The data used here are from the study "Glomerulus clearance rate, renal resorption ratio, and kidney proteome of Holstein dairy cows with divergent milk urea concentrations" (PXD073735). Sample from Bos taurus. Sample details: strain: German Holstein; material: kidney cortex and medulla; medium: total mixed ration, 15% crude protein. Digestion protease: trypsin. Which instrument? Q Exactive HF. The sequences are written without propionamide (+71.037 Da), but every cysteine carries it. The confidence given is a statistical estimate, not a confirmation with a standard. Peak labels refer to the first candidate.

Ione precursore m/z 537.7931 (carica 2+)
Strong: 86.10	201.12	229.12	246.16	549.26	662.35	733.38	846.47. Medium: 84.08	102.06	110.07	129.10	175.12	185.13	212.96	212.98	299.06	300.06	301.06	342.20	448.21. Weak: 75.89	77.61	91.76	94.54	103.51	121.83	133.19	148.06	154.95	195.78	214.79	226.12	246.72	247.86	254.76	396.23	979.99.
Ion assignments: [(175.12, "y1 +R"), (246.16, "y2 +A"), (448.21, "y4 +SD"), (549.26, "y5 +T"), (662.35, "y6 +L"), (733.38, "y7 +A"), (846.47, "y8 +L"), (229.12, "b2 +VE"), (342.20, "b3 +L"), (201.12, "a2"), (185.13, "LA internal"), (86.10, "L/I immonium"), (102.06, "E immonium")]
Best candidate: VELALTSDAR [almost certain]
PTMs: none; Formula: C45H79N13O17; Monoisotopic mass: 1073.5717 Da; Mass error: -0.0 ppm; Share of listed intensity explained: 67%; Backbone bonds with an ion: 7 of 9; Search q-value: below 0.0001; Protein match: Large ribosomal subunit protein mL42 (MRPL42, P82927); Protein positions: 47-56; Measured neutral mass: 1073.572 Da